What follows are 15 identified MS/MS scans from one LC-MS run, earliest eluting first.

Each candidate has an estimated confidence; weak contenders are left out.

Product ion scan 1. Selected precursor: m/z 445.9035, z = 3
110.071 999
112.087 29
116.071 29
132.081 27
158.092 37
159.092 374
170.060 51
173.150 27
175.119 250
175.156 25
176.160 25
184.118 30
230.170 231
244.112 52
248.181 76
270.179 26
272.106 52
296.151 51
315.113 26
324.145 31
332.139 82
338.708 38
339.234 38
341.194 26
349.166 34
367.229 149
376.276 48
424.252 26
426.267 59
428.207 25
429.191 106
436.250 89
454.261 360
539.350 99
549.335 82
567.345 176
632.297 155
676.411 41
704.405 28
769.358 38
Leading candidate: [+229.1629]-HSIHWPC[+71.0371]R
Certainty: 90%
From protein: X-ray repair cross-complementing protein 5 (XRCC5, P13010)
Peak annotations: 110.07 imm(H), 112.09 imm(R-NH3), 158.09 y1-NH3, 159.09 imm(W), 175.12 y1, 184.12 b1^2, 230.17 cleaved tag, 244.11 internal-PC[+71.0371]-CO, 272.11 internal-PC[+71.0371], 296.15 internal-HW-CO, 324.15 internal-HW, 332.14 y2-NH3, 339.23 a1, 349.17 y2, 367.23 b1, 426.27 a2, 428.21 y3-H2O, 429.19 y3-NH3, 436.25 b2-H2O, 454.26 b2, 539.35 a3, 549.34 b3-H2O, 567.35 b3, 632.30 y4, 676.41 a4, 704.41 b4, 769.36 y5

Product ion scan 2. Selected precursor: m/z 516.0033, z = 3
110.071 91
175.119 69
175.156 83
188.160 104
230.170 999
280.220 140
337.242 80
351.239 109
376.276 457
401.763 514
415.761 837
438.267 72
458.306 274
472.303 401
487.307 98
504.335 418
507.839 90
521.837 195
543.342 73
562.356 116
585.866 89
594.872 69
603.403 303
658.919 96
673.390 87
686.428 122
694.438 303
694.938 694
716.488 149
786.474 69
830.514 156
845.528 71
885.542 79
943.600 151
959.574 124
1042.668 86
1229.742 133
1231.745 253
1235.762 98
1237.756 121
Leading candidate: (tmt)-K(tmt)NELVQK(tmt)
Certainty: 99%
Explained intensity: 55%
Peak annotations: 230.17 cleaved tag, 351.24 b2^2, 376.28 y1, 415.76 b3^2, 472.30 b4^2, 487.31 y2-NH3, 504.34 y2, 521.84 b5^2, 585.87 b6^2, 603.40 y3, 716.49 y4, 830.51 b3, 845.53 y5, 943.60 b4, 959.57 y6, 1042.67 b5

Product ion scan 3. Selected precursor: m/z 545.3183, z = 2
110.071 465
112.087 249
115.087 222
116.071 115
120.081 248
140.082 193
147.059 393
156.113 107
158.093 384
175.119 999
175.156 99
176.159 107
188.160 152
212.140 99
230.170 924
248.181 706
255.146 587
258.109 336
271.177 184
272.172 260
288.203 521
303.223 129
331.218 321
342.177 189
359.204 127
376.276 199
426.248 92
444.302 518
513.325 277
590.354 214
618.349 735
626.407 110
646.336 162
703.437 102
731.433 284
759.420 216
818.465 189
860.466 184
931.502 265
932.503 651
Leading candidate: [+229.1629]-TLC[+71.0371]ISPR
Certainty: 90%
From protein: Exosome complex component RRP42 (EXOSC7, Q15024)
Peak annotations: 112.09 imm(R-NH3), 158.09 y1-NH3, 175.12 y1, 230.17 cleaved tag, 255.15 y2-NH3, 272.17 y2, 303.22 a1, 331.22 b1, 342.18 y3-NH3, 359.20 y3, 444.30 b2, 590.35 a3, 618.35 b3, 646.34 y5, 703.44 a4, 731.43 b4, 759.42 y6, 818.47 b5

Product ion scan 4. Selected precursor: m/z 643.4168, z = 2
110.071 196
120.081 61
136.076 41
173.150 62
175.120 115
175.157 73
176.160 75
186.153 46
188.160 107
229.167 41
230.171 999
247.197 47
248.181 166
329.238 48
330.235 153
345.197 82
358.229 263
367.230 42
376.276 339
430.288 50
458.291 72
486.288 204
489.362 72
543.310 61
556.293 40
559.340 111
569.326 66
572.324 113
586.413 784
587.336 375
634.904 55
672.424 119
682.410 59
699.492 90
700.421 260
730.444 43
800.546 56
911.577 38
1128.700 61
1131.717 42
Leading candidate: (tmt)-QQTIPLK(tmt)
Certainty: 99%
Explained intensity: 72%; From protein: HAUS augmin-like complex subunit 1 (HAUS1, Q96CS2)
Peak annotations: 230.17 cleaved tag, 330.24 a1, 358.23 b1, 376.28 y1, 458.29 a2, 486.29 b2, 489.36 y2, 559.34 a3, 569.33 b3-H2O, 586.41 y3, 587.34 b3, 634.90 precursor-NH3^2, 672.42 a4, 682.41 b4-H2O, 699.49 y4, 700.42 b4, 800.55 y5, 911.58 y6-NH3

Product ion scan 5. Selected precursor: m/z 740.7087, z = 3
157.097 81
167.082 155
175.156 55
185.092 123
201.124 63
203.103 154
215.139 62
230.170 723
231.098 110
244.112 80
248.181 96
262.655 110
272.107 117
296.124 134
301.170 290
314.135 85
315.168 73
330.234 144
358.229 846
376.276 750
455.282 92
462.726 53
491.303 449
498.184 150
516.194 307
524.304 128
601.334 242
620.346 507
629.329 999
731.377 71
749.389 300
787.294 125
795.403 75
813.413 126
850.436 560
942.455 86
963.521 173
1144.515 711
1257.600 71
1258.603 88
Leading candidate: [+229.1629]-QPC[+71.0371]PSESDIITEEDK[+229.1629]
Certainty: 90%
From protein: PC4 and SFRS1-interacting protein (PSIP1, O75475)
Peak annotations: 157.10 internal-PS-CO, 167.08 internal-PS-H2O, 185.09 internal-PS, 203.10 internal-TE-CO, 215.14 internal-IT, 230.17 cleaved tag, 231.10 internal-TE, 244.11 internal-PC[+71.0371]-CO, 272.11 internal-PC[+71.0371], 296.12 internal-PSE-H2O, 314.14 internal-PSE, 330.23 a1, 358.23 b1, 376.28 y1, 455.28 b2, 491.30 y2, 516.19 internal-PSESD, 601.33 a3, 620.35 y3, 629.33 b3, 731.38 y4-H2O, 749.39 y4, 795.40 b5-H2O, 813.41 b5, 850.44 y5, 942.46 b6, 963.52 y6, 1144.52 b8, 1257.60 b9, 1258.60 b9 iso1

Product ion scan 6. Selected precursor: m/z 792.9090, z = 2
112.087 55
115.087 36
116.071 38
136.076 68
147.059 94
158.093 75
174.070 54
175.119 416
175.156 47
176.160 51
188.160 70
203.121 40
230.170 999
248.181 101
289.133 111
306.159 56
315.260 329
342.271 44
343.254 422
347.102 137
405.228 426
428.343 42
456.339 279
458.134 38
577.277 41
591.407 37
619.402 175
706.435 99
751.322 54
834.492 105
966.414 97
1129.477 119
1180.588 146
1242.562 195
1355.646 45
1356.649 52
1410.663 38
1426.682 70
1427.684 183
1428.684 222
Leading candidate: [+229.1629]-ILYSQC[+71.0371]GDVMR
Certainty: 90%
Peak annotations: 112.09 imm(R-NH3), 136.08 imm(Y), 158.09 y1-NH3, 175.12 y1, 230.17 cleaved tag, 289.13 y2-NH3, 306.16 y2, 315.26 a1, 343.25 b1, 347.10 internal-C[+71.0371]GD, 405.23 y3, 428.34 a2, 456.34 b2, 577.28 y5, 591.41 a3, 619.40 b3, 706.44 b4, 751.32 y6, 834.49 b5, 966.41 y8, 1129.48 y9, 1180.59 b8, 1242.56 y10

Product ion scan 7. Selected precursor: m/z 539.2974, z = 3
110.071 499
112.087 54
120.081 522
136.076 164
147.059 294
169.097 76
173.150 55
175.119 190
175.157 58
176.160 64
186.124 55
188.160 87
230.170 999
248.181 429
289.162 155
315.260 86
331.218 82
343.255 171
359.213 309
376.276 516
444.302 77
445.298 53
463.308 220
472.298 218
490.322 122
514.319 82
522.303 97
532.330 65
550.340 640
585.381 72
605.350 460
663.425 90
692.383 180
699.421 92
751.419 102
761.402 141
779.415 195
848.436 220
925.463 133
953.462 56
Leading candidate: [+229.1629]-IFDSSC[+71.0371]ISSK[+229.1629]
Certainty: 90%
From protein: WD repeat-containing protein 76 (WDR76, Q9H967)
Peak annotations: 120.08 imm(F), 230.17 cleaved tag, 315.26 a1, 343.26 b1, 376.28 y1, 445.30 y2-H2O, 463.31 y2, 490.32 b2, 532.33 y3-H2O, 550.34 y3, 605.35 b3, 663.43 y4, 692.38 b4, 751.42 a5, 761.40 b5-H2O, 779.42 b5, 925.46 a6, 953.46 b6

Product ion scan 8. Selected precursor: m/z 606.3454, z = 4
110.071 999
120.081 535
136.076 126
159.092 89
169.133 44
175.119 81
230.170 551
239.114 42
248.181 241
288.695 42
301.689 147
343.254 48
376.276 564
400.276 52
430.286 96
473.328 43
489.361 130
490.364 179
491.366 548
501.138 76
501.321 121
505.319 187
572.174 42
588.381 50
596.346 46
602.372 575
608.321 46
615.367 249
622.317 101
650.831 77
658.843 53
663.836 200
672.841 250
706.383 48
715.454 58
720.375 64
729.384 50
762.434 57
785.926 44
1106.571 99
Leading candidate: (tmt)-SLANFSAGEHTILHLPEK(tmt)
Certainty: 99%
Explained intensity: 71%; From protein: Focadhesin (FOCAD, Q5VW36)
Peak annotations: 110.07 imm(H), 120.08 imm(F), 230.17 cleaved tag, 239.11 internal-HT, 301.69 y3^2, 376.28 y1, 430.29 b2, 473.33 a3, 501.32 b3, 505.32 y2, 602.37 y3, 615.37 b4, 622.32 b10^2, 663.84 b11-H2O^2, 672.84 b11^2, 715.45 y4, 720.38 b12-H2O^2, 729.38 b12^2, 762.43 b5, 785.93 b13^2, 1106.57 b9

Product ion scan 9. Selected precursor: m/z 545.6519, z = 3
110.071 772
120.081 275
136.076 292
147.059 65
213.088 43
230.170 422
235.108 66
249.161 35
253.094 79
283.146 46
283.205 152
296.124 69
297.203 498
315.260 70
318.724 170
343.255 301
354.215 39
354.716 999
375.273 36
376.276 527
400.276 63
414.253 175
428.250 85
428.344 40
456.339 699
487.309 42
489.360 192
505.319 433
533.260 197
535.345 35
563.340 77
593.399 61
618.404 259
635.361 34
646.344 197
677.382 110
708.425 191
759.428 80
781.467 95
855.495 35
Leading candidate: [+229.1629]-C[+71.0371]EILC[+71.0371]NVIK[+229.1629]
Certainty: 90%
From protein: Peroxisomal ATPase PEX1 (PEX1, O43933)
Peak annotations: 230.17 cleaved tag, 376.28 y1, 489.36 y2, 533.26 b2, 646.34 b3, 759.43 b4
Looks chimeric with: (tmt)-ILHDFYIEK(tmt) (3+), giving 456.34 b2, 505.32 y2, 593.40 b3, 618.40 y3, 708.43 b4, 781.47 y4, 855.50 b5

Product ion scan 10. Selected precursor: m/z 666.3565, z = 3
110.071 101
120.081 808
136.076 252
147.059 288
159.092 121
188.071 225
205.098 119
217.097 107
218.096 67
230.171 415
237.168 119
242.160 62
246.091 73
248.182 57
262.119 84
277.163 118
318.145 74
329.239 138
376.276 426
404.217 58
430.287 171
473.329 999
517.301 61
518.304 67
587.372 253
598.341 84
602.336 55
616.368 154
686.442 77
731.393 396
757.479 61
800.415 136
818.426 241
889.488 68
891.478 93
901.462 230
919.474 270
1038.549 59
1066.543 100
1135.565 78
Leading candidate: [+229.1629]-VTWDSTFC[+71.0371]AVNPK[+229.1629]
Certainty: 90%
From protein: Coronin-1B (CORO1B, Q9BR76)
Peak annotations: 120.08 imm(F), 159.09 imm(W), 218.10 internal-C[+71.0371]A-CO, 230.17 cleaved tag, 237.17 y2^2, 246.09 internal-C[+71.0371]A, 329.24 b1, 376.28 y1, 430.29 b2, 473.33 y2, 587.37 y3, 616.37 b3, 686.44 y4, 731.39 b4, 757.48 y5, 800.42 b5-H2O, 818.43 b5, 891.48 a6, 901.46 b6-H2O, 919.47 b6, 1038.55 a7, 1066.54 b7

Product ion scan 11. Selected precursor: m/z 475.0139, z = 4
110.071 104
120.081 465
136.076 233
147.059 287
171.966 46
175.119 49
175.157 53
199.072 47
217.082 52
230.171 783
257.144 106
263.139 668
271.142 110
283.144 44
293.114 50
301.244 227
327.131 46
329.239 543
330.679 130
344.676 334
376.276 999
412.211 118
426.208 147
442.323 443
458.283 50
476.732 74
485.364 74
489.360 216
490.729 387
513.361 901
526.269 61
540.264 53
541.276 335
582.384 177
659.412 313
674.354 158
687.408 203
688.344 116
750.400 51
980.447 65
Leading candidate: [+229.1629]-C[+71.0371]HFYEVLSEIK[+229.1629]
Certainty: 90%
From protein: Protein virilizer homolog (VIRMA, Q69YN4)
Peak annotations: 110.07 imm(H), 120.08 imm(F), 136.08 imm(Y), 230.17 cleaved tag, 271.14 b2^2, 344.68 b3^2, 376.28 y1, 426.21 b4^2, 489.36 y2, 490.73 b5^2, 540.26 b6^2, 541.28 b2, 688.34 b3, 980.45 b5

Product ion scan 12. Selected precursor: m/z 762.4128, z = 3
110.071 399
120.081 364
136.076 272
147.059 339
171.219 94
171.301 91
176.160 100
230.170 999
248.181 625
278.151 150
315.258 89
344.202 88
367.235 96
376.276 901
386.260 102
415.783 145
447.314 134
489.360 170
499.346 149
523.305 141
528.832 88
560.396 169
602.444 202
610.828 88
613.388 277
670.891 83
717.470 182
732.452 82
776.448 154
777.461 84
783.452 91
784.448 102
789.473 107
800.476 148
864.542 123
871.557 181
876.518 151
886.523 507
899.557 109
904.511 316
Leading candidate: [+229.1629]-RAETLVC[+71.0371]C[+71.0371]C[+71.0371]FDLLK[+229.1629]
Certainty: 90%
From protein: Sperm-associated antigen 5 (SPAG5, Q96R06)
Peak annotations: 120.08 imm(F), 230.17 cleaved tag, 344.20 b4^2, 376.28 y1, 489.36 y2, 602.44 y3, 717.47 y4, 783.45 b5-NH3, 800.48 b5, 864.54 y5, 871.56 a6, 899.56 b6

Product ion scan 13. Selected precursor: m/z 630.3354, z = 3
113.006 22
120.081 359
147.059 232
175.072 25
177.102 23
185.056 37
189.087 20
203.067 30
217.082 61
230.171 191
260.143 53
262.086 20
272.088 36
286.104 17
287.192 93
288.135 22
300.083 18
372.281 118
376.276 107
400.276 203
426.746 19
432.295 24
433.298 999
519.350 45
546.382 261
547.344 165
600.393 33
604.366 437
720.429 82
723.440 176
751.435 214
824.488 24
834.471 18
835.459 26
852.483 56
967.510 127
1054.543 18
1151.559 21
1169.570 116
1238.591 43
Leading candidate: [+229.1629]-GIFGFTDSDC[+71.0371]IGK[+229.1629]
Certainty: 90%
From protein: Tryptophan--tRNA ligase, cytoplasmic (WARS1, P23381)
Peak annotations: 120.08 imm(F), 175.07 internal-DS-CO, 185.06 internal-DS-H2O, 189.09 internal-TD-CO, 203.07 internal-DS, 217.08 internal-TD, 230.17 cleaved tag, 287.19 b1, 372.28 a2, 376.28 y1, 400.28 b2, 433.30 y2, 519.35 a3, 546.38 y3, 547.34 b3, 604.37 b4, 720.43 y4, 723.44 a5, 751.44 b5, 824.49 a6, 834.47 b6-H2O, 835.46 y5, 852.48 b6, 967.51 b7, 1054.54 b8, 1151.56 b9-H2O, 1169.57 b9

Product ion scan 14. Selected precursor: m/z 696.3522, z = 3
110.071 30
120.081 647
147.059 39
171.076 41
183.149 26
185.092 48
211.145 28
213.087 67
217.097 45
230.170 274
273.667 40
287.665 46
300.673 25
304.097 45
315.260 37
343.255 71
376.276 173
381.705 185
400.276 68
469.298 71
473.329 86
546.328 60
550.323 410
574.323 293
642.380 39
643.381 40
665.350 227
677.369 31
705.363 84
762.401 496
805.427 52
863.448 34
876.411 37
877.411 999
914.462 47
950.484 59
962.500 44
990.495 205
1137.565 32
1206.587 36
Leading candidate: [+229.1629]-LGC[+71.0371]MGDLFSTPDC[+71.0371]K[+229.1629]
Certainty: 90%
From protein: Isoform 2 of Equilibrative nucleobase transporter 1 (SLC43A3, Q8NBI5-2)
Peak annotations: 120.08 imm(F), 185.09 internal-PD-CO, 213.09 internal-PD, 230.17 cleaved tag, 304.10 internal-MGD, 315.26 a1, 343.26 b1, 376.28 y1, 381.71 y4^2, 400.28 b2, 546.33 a3, 550.32 y2, 574.32 b3, 665.35 y3, 677.37 a4, 705.36 b4, 762.40 y4, 863.45 y5, 877.41 b6, 950.48 y6, 962.50 a7, 990.50 b7, 1137.57 b8, 1206.59 b9-H2O

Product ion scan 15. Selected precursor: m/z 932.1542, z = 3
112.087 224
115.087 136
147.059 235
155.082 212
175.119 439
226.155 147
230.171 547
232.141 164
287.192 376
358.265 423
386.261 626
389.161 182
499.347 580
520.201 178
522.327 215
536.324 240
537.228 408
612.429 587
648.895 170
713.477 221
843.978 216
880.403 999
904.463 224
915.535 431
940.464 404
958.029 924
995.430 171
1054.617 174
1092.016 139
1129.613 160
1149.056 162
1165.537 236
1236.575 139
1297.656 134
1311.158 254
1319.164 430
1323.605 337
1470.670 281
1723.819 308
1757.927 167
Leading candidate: [+229.1629]-GVILTSDRPGVFSAGLDLTEMC[+71.0371]GR
Certainty: 90%
From protein: Enoyl-CoA delta isomerase 1, mitochondrial (ECI1, P42126)
Peak annotations: 112.09 imm(R-NH3), 155.08 internal-PG, 175.12 y1, 230.17 cleaved tag, 232.14 y2, 287.19 b1, 358.27 a2, 386.26 b2, 389.16 y3-NH3, 499.35 b3, 520.20 y4-NH3, 536.32 b8^2, 537.23 y4, 612.43 b4, 713.48 b5, 843.98 b15^2, 880.40 y7, 915.54 b7, 940.46 y17^2, 958.03 b17^2, 995.43 y8, 1054.62 b8-NH3, 1092.02 y20^2, 1129.61 b20^2, 1165.54 y10, 1236.58 y11, 1323.61 y12, 1470.67 y13, 1723.82 y16

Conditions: Taxon: Homo sapiens. The study asks how homozygous knockout of HBB in the human erythroid progenitor cell line HUDEP2 leads to up-regulation of HBG1/2 (fetal globin). Wild-type and HBB-knockout cells (three biological replicates each) were compared by ATAC-seq, RNA-seq, TMT-labelled proteomics and TiO2-enriched phosphoproteomics. Recorded for this sample: strain: HUDEP2; material: cells; mixed conditions: wild type and HBB knockout. Protein digestion was performed with trypsin. Run on LTQ Orbitrap, fragmented with HCD.